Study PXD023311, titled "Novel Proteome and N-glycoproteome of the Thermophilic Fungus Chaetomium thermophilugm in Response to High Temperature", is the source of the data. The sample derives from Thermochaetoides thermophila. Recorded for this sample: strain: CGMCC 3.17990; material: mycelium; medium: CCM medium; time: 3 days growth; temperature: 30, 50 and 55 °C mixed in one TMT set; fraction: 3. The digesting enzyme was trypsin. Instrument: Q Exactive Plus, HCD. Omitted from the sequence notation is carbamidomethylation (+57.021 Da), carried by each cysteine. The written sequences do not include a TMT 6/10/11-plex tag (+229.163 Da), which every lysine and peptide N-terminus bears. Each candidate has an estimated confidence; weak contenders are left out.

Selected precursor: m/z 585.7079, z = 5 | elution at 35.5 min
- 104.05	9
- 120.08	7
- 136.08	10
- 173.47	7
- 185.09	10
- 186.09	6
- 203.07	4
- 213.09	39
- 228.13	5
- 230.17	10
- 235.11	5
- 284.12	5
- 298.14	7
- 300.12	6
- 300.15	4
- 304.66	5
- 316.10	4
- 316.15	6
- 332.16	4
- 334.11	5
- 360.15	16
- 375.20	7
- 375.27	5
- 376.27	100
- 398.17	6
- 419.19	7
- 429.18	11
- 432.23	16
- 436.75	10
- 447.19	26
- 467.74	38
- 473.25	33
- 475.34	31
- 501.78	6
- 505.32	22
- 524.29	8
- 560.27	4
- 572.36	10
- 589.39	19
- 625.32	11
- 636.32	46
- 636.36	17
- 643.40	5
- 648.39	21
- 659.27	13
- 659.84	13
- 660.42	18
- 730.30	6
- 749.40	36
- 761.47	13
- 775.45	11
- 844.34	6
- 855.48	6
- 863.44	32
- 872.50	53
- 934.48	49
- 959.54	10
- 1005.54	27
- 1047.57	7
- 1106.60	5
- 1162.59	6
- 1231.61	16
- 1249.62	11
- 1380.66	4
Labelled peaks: y1 (376.27), y6 (872.50), b6 (934.48), b3 (636.32), internal PD (213.09), b4 (749.40), b2 (473.25), b5 (863.44), y2 (475.34), internal LDSM (447.19), y3 (589.39), y4 (660.42), internal PDF (360.15), b9-H2O (1231.61), internal PDFSPD (659.27), y10²⁺ (659.84), y5 (775.45), b9 (1249.62), y3-NH3 (572.36), imm(Y) (136.08), y6²⁺ (436.75), y7 (959.54), internal SP (185.09), tag ion (230.17), imm(M) (104.05), b7 (1047.57), internal LDS-H2O (298.14), imm(F) (120.08), y6-NH3 (855.48), internal PDAN (398.17), internal NA (186.09), b8 (1162.59), internal LDS (316.15), internal SPD (300.12), internal FS (235.11), internal DSM (334.11), y4-NH3 (643.40), internal LN (228.13), internal PDA (284.12), y8 (1106.60), internal SMI (332.16), internal DS (203.07), b10 (1380.66), internal ALD (300.15), internal DSM-H2O (316.10)
Candidates, best first:
1) QDYLNALDSMIIPDFSPDANVK | 99%
PTMs: only the fixed ones; Chemical formula: C125[13C]8H208N28[15N]2O41S; Matched intensity: 76%; Backbone bonds with an ion: 18 of 21; Protein: peptidylprolyl isomerase (CTHT_0030680, G0S447); Location: 907-928